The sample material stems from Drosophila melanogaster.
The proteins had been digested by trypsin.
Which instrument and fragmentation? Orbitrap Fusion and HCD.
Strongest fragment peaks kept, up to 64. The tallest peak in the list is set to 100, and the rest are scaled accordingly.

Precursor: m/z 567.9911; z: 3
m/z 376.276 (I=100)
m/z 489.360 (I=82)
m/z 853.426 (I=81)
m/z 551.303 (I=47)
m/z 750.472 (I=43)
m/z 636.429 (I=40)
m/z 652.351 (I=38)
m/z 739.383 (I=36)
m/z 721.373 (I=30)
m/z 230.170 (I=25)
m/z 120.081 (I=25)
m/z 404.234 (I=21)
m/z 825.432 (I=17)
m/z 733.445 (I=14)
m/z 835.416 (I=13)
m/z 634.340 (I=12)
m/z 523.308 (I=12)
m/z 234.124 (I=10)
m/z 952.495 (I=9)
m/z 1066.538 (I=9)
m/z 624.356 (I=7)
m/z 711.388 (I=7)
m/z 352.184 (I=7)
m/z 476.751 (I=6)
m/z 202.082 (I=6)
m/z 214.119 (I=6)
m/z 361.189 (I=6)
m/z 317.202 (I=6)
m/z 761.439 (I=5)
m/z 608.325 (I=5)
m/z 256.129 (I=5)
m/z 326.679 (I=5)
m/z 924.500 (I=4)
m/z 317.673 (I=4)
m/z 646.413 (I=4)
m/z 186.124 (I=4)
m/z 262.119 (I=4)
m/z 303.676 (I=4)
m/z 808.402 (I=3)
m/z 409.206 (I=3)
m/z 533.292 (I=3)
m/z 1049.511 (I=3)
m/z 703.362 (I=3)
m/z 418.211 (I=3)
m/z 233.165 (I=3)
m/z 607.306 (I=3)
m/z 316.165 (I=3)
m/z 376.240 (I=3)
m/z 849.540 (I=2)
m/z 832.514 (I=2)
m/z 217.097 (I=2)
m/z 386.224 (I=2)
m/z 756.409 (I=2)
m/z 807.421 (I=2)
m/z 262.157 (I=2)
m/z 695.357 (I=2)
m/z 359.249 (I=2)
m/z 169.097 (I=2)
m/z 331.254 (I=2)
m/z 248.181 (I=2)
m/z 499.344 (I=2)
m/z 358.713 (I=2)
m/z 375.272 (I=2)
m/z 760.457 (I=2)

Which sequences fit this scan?
(tmt)-SSFTSNVNFLK(tmt), 0.99

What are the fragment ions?
120.08	immonium F
186.12	int. NV-28
202.08	int. SN
214.12	int. NV
230.17	tag ion
234.12	int. NF-28
262.12	int. NF
317.20	b1
359.25	y1-17
361.19	int. VNF
376.24	a2
376.28	y1
386.22	b2-18
404.23	b2
489.36	y2
523.31	a3
533.29	b3-18
551.30	b3
624.36	a4
634.34	b4-18
636.43	y3
652.35	b4
711.39	a5
721.37	b5-18
733.45	y4-17
739.38	b5
750.47	y4
825.43	a6
832.51	y5-17
835.42	b6-18
849.54	y5
853.43	b6
924.50	a7
952.50	b7
1049.51	b8-17
1066.54	b8

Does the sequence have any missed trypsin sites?
None were missed.

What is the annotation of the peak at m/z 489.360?
m/z 489.360 = y2; the last 2 residues (LK), charge 1+.